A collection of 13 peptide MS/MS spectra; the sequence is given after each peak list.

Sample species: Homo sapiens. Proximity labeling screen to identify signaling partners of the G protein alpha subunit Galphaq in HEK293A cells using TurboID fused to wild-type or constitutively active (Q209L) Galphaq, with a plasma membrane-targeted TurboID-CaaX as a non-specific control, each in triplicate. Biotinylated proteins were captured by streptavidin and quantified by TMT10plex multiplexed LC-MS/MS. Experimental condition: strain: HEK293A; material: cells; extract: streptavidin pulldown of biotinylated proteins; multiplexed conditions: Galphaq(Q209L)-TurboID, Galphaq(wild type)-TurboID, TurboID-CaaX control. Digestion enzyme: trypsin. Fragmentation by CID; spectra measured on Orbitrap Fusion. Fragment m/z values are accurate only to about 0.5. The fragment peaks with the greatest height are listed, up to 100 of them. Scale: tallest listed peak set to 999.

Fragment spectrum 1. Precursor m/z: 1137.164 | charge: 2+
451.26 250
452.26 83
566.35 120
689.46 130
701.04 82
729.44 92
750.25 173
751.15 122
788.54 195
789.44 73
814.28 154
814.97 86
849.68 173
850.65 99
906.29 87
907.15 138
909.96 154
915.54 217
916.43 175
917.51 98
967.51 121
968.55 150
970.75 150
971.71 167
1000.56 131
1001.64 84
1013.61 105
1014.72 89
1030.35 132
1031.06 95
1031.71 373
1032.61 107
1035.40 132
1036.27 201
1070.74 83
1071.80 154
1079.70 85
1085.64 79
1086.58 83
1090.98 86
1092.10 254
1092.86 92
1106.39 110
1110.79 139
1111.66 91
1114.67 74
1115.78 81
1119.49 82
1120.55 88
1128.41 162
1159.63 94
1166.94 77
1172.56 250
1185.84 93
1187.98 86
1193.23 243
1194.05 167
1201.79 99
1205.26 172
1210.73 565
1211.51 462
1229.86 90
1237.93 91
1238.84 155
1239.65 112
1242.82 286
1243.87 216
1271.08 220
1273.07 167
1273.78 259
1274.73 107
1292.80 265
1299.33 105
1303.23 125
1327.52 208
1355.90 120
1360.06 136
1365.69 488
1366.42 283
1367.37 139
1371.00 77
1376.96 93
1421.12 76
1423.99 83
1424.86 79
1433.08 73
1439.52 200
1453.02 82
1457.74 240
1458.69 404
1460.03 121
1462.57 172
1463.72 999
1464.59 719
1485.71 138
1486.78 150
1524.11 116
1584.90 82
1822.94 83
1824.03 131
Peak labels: 451.26 (y1 +K[+304.2071]), 566.35 (y2 +D), 1000.56 (y6), 1242.82 (y8 +LE), 1485.71 (y11 +GSV), 1584.90 (y12 +V), 849.68 (y13^2+ +I), 689.46 (b4), 788.54 (b5 +V), 1031.71 (b8 +GSV), 1273.78 (b10 +LE), 1822.94 (b15), 1013.61 (b8-H2O), 1128.41 (precursor-H2O^2+), 452.26 (y1 isotope), 789.44 (b5 isotope), 1001.64 (y6 isotope), 1032.61 (b8 isotope), 1243.87 (y8 isotope), 1274.73 (b10 isotope), 1486.78 (y11 isotope)
Best match: [+304.2071]-GLTIVGSVLEGTYLDK[+304.2071] 90%
Monoisotopic mass: 2272.3175 Da
Intensity explained: 20%
Cleavages seen: 7 of 15
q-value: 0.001

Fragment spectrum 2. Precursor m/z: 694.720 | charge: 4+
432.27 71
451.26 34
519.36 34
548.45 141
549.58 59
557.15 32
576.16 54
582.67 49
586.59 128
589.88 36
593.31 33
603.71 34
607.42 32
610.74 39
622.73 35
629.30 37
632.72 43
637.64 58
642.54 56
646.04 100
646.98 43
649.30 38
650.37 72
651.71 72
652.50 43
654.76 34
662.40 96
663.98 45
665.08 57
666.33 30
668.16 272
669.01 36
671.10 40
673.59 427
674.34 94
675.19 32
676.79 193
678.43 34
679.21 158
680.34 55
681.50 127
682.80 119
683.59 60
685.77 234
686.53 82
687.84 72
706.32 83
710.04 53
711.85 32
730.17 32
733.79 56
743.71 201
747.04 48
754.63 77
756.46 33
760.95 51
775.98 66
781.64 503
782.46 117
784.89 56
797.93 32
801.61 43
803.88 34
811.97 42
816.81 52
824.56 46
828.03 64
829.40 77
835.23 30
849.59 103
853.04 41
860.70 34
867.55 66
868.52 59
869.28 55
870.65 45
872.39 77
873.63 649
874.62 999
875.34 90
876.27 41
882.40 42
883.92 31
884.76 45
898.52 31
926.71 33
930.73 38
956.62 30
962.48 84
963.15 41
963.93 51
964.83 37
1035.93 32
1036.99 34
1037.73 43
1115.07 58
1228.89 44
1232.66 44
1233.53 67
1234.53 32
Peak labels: 451.26 (y1 +K[+304.2071]), 548.45 (y2 +P), 1037.73 (y4 +GK[+304.2071]), 682.80 (y7^2+ +TLL), 706.32 (b4^2+), 743.71 (b9^3+), 549.58 (y2 isotope)
Best match: [+304.2071]-K[+304.2071]K[+304.2071]ELTLLGK[+304.2071]PK[+304.2071] 90%
Monoisotopic mass: 2774.8428 Da
Intensity explained: 8%
Cleavages seen: 4 of 10
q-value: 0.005

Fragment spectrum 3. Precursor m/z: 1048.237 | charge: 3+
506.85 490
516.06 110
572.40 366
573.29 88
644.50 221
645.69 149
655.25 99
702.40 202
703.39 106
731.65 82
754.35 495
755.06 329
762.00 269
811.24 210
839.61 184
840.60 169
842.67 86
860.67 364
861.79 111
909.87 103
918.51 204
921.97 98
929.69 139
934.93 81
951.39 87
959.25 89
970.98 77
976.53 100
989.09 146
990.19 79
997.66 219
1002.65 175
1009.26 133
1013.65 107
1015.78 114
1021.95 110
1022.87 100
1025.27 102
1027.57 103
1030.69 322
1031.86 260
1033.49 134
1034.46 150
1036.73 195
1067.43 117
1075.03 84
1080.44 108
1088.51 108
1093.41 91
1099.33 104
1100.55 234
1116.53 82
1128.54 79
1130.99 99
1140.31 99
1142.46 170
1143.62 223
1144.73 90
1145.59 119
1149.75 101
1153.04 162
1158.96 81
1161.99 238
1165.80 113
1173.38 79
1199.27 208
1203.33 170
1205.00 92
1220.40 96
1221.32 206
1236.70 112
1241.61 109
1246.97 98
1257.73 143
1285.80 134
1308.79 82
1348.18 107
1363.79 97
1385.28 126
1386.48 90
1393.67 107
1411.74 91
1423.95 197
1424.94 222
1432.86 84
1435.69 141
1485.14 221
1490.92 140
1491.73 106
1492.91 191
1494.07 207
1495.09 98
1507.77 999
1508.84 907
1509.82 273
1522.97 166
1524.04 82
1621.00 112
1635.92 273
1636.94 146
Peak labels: 702.40 (y6), 839.61 (y7 +H), 1002.65 (y8 +Y), 1149.75 (y9 +F), 1507.77 (y12 +PNF), 754.35 (y12^2+), 811.24 (y13^2+ +L), 860.67 (y14^2+ +V), 644.50 (b3 +[+304.2071]-LIL), 1308.79 (b9), 1522.97 (b11 +DV), 1635.92 (b12 +L), 997.66 (b15^2+ +PNF), 1221.32 (b18^2+ +FYH), 1393.67 (y11-NH3), 1030.69 (b7-H2O), 1143.62 (b17-H2O^2+ or b8-H2O), 703.39 (y6 isotope), 1031.86 (b7-H2O isotope), 1508.84 (y12 isotope), 1524.04 (b11 isotope), 1636.94 (b12 isotope)
Best match: [+304.2071]-LILSETSIFDVLPNFFYHSNQVVR 99%
Monoisotopic mass: 3141.6824 Da
Intensity explained: 36%
Cleavages seen: 9 of 23
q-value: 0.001

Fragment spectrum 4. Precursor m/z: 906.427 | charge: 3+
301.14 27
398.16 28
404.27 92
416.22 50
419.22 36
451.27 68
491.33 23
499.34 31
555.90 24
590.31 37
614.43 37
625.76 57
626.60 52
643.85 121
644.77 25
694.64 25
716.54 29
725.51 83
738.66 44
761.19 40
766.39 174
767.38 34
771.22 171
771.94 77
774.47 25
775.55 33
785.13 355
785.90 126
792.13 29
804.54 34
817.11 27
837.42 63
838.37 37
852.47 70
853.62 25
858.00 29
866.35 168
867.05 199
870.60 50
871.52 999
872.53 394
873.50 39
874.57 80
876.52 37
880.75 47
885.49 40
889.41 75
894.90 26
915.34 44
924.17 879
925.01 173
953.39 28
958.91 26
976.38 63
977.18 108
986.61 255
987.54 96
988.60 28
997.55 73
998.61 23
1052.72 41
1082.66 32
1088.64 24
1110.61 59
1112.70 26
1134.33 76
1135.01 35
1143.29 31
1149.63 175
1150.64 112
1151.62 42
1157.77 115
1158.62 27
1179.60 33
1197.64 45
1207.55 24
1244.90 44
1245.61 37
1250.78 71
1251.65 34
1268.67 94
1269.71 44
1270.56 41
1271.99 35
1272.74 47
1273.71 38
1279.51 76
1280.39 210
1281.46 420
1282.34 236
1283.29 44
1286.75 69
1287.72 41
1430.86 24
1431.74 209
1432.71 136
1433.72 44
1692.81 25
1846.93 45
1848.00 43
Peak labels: 614.43 (y2 +YK[+304.2071]), 774.47 (y3 +C[+57.0215]), 871.52 (y4 +P), 986.61 (y5 +D), 1149.63 (y6 +Y), 1286.75 (y7 +H), 643.85 (y7^2+), 725.51 (y8^2+ +Y), 804.54 (y10^2+ +SA), 1157.77 (y16^2+), 404.27 (b1 +[+304.2071]-V), 491.33 (b2 +S), 766.39 (b4 +C[+57.0215]D), 837.42 (b5 +A), 997.55 (b6 +C[+57.0215]), 1110.61 (b7 +L), 1197.64 (b8 +S), 1268.67 (b9 +A), 1431.74 (b10 +Y), 785.13 (b11^2+ +H), 866.35 (b12^2+ +Y), 1846.93 (b13 +D), 924.17 (b13^2+), 1052.72 (b15^2+ +PC[+57.0215]), 1179.60 (b8-H2O), 767.38 (b4 isotope), 838.37 (b5 isotope), 872.53 (y4 isotope), 987.54 (y5 isotope), 998.61 (b6 isotope), 1150.64 (y6 isotope), 1287.72 (y7 isotope), 1432.71 (b10 isotope), 1848.00 (b13 isotope)
Best match: [+304.2071]-VSC[+57.0215]DAC[+57.0215]LSAYHYDPC[+57.0215]YK[+304.2071] 99%
Monoisotopic mass: 2716.2581 Da
Intensity explained: 56%
Cleavages seen: 14 of 16
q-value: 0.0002

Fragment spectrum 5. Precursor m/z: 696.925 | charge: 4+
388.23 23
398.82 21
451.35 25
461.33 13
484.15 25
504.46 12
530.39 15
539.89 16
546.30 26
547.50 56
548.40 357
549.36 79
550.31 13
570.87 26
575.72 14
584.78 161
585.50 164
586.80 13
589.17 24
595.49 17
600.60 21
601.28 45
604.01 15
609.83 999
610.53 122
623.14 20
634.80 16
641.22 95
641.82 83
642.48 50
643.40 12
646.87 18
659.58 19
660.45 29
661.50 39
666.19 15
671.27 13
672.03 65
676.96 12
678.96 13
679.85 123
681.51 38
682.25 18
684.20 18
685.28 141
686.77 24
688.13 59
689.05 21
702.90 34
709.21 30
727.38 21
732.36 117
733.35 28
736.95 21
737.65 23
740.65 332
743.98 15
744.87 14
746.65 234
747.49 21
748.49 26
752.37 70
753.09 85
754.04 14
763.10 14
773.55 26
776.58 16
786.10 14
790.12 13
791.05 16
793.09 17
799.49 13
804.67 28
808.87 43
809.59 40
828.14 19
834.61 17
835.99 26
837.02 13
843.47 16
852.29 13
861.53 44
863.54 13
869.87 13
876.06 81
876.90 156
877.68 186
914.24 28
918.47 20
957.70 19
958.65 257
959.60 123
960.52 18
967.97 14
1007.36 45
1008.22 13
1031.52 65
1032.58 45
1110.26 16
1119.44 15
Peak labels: 451.35 (y1 +K[+304.2071]), 548.40 (y2 +P), 661.50 (y3 +I), 748.49 (y4 +S), 958.65 (y6 +PL), 877.68 (y10^2+), 685.28 (y13^3+ +EGL), 732.36 (b4), 1031.52 (b7 +EGL), 584.78 (b8^2+ +H), 641.22 (b9^2+ +L), 914.24 (b11^2+ +LK[+304.2071]), 609.83 (b11^3+), 679.85 (b13^3+ +PL), 746.65 (b15^3+ +SI), 740.65 (b15-H2O^3+), 549.36 (y2 isotope), 733.35 (b4 isotope), 959.60 (y6 isotope), 1032.58 (b7 isotope)
Best match: [+304.2071]-SPQDEGLHLLK[+304.2071]PLSIPK[+304.2071] 99%
Monoisotopic mass: 2783.6731 Da
Intensity explained: 59%
Cleavages seen: 9 of 16
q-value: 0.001

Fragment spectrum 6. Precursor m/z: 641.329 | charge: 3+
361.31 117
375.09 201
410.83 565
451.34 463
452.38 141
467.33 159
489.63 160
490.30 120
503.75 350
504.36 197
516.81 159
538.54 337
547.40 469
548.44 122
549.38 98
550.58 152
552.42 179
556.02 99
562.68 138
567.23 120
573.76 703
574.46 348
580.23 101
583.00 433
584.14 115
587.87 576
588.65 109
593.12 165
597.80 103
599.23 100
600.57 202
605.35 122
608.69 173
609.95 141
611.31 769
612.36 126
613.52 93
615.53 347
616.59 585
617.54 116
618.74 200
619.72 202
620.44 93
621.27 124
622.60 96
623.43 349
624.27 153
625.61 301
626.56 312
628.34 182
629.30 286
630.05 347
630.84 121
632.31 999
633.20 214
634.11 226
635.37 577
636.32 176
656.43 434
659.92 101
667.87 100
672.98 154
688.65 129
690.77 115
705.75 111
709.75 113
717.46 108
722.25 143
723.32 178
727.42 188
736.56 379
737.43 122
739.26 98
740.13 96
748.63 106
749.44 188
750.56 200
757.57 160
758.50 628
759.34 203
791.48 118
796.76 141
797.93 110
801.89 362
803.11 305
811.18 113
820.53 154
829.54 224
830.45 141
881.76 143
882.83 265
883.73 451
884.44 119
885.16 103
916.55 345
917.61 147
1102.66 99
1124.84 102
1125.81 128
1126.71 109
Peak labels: 451.34 (y1 +K[+304.2071]), 611.31 (y2 +C[+57.0215]), 758.50 (y3 +F), 829.54 (y4 +A), 916.55 (y5 +S), 1102.66 (y6 +W), 749.44 (b3 +[+304.2071]-C[+57.0215]FH), 820.53 (b4 +A), 410.83 (b4^2+), 503.75 (b5^2+ +W), 547.40 (b6^2+ +S), 583.00 (b7^2+ +A), 736.56 (b9^2+ +FC[+57.0215]), 635.37 (precursor-H2O^3+), 452.38 (y1 isotope), 759.34 (y3 isotope), 830.45 (y4 isotope), 917.61 (y5 isotope)
Best match: [+304.2071]-C[+57.0215]FHAWSAFC[+57.0215]K[+304.2071] 99%
Monoisotopic mass: 1920.9624 Da
Intensity explained: 28%
Cleavages seen: 7 of 9
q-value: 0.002

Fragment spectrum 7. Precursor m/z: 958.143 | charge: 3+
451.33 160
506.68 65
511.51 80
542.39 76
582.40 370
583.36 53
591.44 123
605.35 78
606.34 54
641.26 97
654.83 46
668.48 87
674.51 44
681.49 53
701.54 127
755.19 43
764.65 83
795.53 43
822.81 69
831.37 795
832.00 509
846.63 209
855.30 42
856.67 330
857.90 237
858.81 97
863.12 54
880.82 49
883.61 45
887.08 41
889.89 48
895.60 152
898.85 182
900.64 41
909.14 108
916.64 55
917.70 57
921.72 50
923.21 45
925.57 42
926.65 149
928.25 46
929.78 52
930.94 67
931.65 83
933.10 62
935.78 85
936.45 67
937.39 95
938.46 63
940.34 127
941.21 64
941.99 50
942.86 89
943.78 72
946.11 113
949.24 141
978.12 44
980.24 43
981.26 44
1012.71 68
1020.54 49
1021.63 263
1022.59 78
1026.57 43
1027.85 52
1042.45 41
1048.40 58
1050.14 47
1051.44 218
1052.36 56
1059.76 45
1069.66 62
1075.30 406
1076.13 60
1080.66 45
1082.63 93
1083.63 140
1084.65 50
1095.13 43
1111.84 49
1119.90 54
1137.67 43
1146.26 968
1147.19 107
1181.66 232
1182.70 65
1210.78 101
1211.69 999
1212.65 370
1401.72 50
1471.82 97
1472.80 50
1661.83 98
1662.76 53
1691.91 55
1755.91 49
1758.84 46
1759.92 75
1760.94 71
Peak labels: 451.33 (y1 +K[+304.2071]), 582.40 (y2 +M), 681.49 (y3 +V), 795.53 (y4 +N), 1021.63 (y6 +PE), 511.51 (y6^2+), 1181.66 (y7 +C[+57.0215]), 591.44 (y7^2+), 1401.72 (y9 +GY), 701.54 (y9^2+), 1661.83 (y11 +PY), 831.37 (y11^2+), 895.60 (y12^2+ +Q), 930.94 (y13^2+ +A), 1059.76 (y15^2+ +QE), 668.48 (b3 +[+304.2071]-TVY), 883.61 (b5 +SQ), 1012.71 (b6 +E), 1083.63 (b7 +A), 1471.82 (b10 +QPY), 1691.91 (b12 +GY), 846.63 (b12^2+), 926.65 (b13^2+ +C[+57.0215]), 1146.26 (b17^2+), 1211.69 (b8 or b18^2+), 583.36 (y2 isotope), 1022.59 (y6 isotope), 1084.65 (b7 isotope), 1182.70 (y7 isotope), 1472.80 (b10 isotope), 1662.76 (y11 isotope)
Best match: [+304.2071]-TVYSQEAQPYGYC[+57.0215]PENVMK[+304.2071] 99%
Monoisotopic mass: 2871.4068 Da
Intensity explained: 48%
Cleavages seen: 13 of 18
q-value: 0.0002

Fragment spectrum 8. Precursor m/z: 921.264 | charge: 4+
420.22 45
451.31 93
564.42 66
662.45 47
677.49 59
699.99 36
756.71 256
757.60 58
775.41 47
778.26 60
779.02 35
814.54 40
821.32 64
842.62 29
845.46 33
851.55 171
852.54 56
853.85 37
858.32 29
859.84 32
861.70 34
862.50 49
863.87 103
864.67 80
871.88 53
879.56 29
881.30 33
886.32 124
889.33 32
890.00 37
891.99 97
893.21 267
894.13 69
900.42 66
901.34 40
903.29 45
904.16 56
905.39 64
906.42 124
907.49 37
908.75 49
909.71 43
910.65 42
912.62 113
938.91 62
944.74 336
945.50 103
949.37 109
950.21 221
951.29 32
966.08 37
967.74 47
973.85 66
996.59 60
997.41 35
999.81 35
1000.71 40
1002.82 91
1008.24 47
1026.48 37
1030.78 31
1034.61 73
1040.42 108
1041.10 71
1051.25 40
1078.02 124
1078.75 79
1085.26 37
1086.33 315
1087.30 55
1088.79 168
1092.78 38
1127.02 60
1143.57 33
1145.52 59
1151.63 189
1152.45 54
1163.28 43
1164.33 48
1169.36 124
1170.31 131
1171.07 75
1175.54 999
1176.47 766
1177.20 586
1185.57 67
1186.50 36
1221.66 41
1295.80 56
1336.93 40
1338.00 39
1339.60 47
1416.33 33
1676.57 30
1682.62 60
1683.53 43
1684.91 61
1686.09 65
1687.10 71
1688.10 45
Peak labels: 451.31 (y1 +K[+304.2071]), 564.42 (y2 +L), 677.49 (y3 +L), 851.55 (y5 +SS), 756.71 (y8^2+ +LK[+304.2071]D), 893.21 (y11^2+ +TGD), 1295.80 (y15^2+), 420.22 (b1 +[+304.2071]-D), 662.45 (b3 +IE), 775.41 (b4 +I), 862.50 (b5 +S), 1221.66 (b8 +TEE), 891.99 (b10^2+ +EK[+304.2071]), 1086.33 (b14^2+), 906.42 (b16^3+ +LK[+304.2071]), 1416.33 (b17^2+ +D), 944.74 (b17^3+), 1002.82 (b19^3+ +SS), 1040.42 (b20^3+ +L), 949.37 (b11^2+ or y6-NH3), 1078.02 (b21^3+ or b14-NH3^2+), 852.54 (y5 isotope)
Best match: [+304.2071]-DIEISTEEEK[+304.2071]DTGDLK[+304.2071]DSSLLK[+304.2071] 99%
Monoisotopic mass: 3681.0354 Da
Intensity explained: 28%
Cleavages seen: 14 of 21
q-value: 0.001

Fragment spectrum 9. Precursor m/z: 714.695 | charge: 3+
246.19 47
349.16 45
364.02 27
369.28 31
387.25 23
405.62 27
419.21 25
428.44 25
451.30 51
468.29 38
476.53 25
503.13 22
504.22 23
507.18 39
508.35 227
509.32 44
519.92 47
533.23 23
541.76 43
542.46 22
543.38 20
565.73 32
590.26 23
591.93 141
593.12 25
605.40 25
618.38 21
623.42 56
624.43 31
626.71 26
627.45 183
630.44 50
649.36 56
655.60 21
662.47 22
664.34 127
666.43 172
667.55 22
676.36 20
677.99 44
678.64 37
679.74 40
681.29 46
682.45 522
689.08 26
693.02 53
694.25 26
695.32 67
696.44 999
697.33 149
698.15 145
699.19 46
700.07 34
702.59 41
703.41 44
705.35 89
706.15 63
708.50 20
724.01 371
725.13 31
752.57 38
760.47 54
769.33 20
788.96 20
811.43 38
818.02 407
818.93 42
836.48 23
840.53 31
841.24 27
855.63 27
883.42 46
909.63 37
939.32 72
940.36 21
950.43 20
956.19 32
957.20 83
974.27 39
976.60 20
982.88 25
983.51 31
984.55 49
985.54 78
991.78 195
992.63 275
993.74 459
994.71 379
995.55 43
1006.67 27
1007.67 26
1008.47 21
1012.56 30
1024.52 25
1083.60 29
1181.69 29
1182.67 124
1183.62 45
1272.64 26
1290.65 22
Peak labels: 451.30 (y1 +K[+304.2071]), 508.35 (y2 +G), 623.42 (y3 +D), 752.57 (y4 +E), 883.42 (y5 +M), 1012.56 (y6 +E), 666.43 (y8^2+ +RY), 724.01 (y9^2+ +D), 468.29 (b1 +[+304.2071]-Y), 696.44 (b3 +LD), 811.43 (b4 +D), 818.02 (b10^2+), 509.32 (y2 isotope), 624.43 (y3 isotope), 697.33 (b3 isotope)
Best match: [+304.2071]-YLDDRYEMEDGK[+304.2071] 99%
Monoisotopic mass: 2141.0596 Da
Intensity explained: 34%
Cleavages seen: 9 of 11
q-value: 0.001

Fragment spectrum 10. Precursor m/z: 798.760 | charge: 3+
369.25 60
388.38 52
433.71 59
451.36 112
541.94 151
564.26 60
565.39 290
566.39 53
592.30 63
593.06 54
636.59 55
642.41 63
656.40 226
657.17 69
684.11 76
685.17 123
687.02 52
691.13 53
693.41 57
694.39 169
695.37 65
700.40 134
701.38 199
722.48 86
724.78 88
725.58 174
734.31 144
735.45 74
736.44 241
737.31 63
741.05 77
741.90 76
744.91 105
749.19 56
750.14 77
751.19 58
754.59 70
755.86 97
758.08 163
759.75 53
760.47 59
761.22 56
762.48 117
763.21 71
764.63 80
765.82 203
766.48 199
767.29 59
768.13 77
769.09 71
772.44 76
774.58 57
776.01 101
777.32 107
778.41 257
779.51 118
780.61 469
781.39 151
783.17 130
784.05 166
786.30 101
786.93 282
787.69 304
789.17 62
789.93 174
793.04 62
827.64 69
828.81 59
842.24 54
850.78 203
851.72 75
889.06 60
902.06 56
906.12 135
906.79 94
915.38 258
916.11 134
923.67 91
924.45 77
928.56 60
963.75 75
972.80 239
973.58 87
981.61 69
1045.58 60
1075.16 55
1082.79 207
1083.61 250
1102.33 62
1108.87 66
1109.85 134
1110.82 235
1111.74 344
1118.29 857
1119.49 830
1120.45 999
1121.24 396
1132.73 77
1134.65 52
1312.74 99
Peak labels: 451.36 (y1 +K[+304.2071]), 565.39 (y2 +N), 694.39 (y3 +E), 923.67 (y5 +QT), 1083.61 (y6 +C[+57.0215]), 1312.74 (y8 +TQ), 1082.79 (b4), 541.94 (b4^2+), 656.40 (b6^2+ +TQ), 736.44 (b7^2+ +C[+57.0215]), 915.38 (b10^2+ +QTE), 972.80 (b11^2+ +N), 778.41 (y4-NH3), 566.39 (y2 isotope), 695.37 (y3 isotope), 779.51 (y4-NH3 isotope)
Best match: [+304.2071]-K[+304.2071]ESETQC[+57.0215]QTENK[+304.2071] 99%
Monoisotopic mass: 2393.2678 Da
Intensity explained: 20%
Cleavages seen: 6 of 11
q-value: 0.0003

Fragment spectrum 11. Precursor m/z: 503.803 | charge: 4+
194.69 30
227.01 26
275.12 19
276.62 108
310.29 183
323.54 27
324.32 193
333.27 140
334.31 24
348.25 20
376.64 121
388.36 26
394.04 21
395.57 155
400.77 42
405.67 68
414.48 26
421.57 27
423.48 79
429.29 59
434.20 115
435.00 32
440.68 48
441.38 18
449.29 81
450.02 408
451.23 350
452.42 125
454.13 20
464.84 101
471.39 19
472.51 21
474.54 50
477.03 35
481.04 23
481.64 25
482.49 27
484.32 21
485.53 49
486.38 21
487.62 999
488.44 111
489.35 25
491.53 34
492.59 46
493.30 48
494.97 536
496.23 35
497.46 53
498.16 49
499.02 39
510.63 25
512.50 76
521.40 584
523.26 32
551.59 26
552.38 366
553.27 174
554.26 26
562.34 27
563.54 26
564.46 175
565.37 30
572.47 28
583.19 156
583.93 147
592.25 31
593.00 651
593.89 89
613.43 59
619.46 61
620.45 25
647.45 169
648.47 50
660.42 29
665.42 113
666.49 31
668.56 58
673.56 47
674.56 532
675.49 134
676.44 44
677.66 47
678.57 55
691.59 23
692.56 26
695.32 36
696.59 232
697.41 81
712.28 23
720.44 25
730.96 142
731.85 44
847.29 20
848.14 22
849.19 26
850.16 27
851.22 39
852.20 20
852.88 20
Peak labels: 552.38 (y2 +TK[+304.2071]), 276.62 (y2^2+), 665.42 (y3 +L), 333.27 (y3^2+), 521.40 (y9^3+), 523.26 (b2 +[+304.2071]-FA), 695.32 (b4 +GD), 564.46 (b5^2+ +K[+304.2071]), 593.00 (b6^2+ +G), 674.56 (b7^2+ +Y), 730.96 (b8^2+ +L), 647.45 (y3-H2O), 583.93 (b6-H2O^2+), 553.27 (y2 isotope), 666.49 (y3 isotope)
Best match: [+304.2071]-FAGDK[+304.2071]GYLTK[+304.2071] 99%
Monoisotopic mass: 2011.1924 Da
Intensity explained: 34%
Cleavages seen: 7 of 9
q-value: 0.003

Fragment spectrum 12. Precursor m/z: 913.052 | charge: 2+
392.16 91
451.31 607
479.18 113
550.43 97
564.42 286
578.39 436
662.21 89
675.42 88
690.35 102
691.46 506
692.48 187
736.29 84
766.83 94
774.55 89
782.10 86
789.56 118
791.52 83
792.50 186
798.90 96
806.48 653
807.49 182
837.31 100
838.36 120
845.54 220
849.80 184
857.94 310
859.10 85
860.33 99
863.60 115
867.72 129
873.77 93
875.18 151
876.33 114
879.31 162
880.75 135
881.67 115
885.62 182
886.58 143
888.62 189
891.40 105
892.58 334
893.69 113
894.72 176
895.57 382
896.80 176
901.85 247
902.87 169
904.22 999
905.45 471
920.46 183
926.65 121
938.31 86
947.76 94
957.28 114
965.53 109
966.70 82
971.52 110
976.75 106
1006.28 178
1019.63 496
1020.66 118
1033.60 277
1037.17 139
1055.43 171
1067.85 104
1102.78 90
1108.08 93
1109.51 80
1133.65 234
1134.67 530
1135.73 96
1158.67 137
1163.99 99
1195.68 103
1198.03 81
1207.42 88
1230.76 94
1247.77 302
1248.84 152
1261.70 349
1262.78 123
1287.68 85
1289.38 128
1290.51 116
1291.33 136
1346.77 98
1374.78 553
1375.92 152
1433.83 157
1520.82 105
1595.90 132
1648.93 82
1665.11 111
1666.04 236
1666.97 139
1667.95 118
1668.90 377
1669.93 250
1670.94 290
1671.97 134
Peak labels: 564.42 (y2 +LK[+304.2071]), 692.48 (y3 +Q), 806.48 (y4 +N), 1033.60 (y6 +QV), 1134.67 (y7 +T), 1247.77 (y8 +L), 1346.77 (y9 +V), 1433.83 (y10 +S), 392.16 (b1 +[+304.2071]-S), 479.18 (b2 +S), 578.39 (b3 +V), 691.46 (b4 +L), 792.50 (b5 +T), 920.46 (b6 +Q), 1019.63 (b7 +V), 1133.65 (b8 +N), 1261.70 (b9 +Q), 1374.78 (b10 +L), 675.42 (y3-NH3), 1230.76 (y8-NH3), 774.55 (b5-H2O), 550.43 (a3), 451.31 (y1 or a2), 904.22 (precursor-H2O^2+), 807.49 (y4 isotope), 1020.66 (b7 isotope), 1135.73 (y7 isotope), 1248.84 (y8 isotope), 1262.78 (b9 isotope), 1375.92 (b10 isotope)
Best match: [+304.2071]-SSVLTQVNQLK[+304.2071] 99%
Monoisotopic mass: 1824.0966 Da
Intensity explained: 45%
Cleavages seen: 10 of 10
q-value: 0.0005

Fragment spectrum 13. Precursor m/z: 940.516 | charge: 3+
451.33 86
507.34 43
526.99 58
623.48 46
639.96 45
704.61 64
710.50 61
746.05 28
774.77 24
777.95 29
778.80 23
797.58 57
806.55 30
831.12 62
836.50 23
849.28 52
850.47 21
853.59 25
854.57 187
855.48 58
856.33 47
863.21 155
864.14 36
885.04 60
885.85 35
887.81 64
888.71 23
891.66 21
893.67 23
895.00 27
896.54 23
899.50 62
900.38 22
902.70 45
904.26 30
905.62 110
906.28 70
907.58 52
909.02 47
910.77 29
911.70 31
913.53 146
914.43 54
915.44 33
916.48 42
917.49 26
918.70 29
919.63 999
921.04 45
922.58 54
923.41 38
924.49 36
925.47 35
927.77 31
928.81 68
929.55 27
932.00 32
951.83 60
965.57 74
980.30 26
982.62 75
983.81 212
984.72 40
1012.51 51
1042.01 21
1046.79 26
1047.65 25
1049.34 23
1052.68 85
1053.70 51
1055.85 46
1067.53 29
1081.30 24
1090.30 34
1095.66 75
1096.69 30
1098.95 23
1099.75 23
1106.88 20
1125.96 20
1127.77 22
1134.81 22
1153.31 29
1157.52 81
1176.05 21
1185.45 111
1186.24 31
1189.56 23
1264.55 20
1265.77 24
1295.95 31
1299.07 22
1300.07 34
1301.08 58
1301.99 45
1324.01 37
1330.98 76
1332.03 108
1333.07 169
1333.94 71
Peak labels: 451.33 (y1 +K[+304.2071]), 623.48 (y3 +GD), 710.50 (y4 +S), 854.57 (y6 +GS), 982.62 (y7 +Q), 1095.66 (y8 +L), 1265.77 (y10 +GL), 1157.52 (y16^2+), 507.34 (b2 +[+304.2071]-SD), 1052.68 (b4 +K[+304.2071]L), 863.21 (b10^2+), 919.63 (b11^2+ +L), 983.81 (b12^2+ +Q), 1185.45 (b17^2+), 911.70 (a3), 855.48 (y6 isotope), 1053.70 (b4 isotope), 1096.69 (y8 isotope)
Best match: [+304.2071]-SDK[+304.2071]LPEEM[+15.9949]GLLQGSSGDK[+304.2071] 99%
Monoisotopic mass: 2818.5204 Da
Intensity explained: 41%
Cleavages seen: 9 of 17
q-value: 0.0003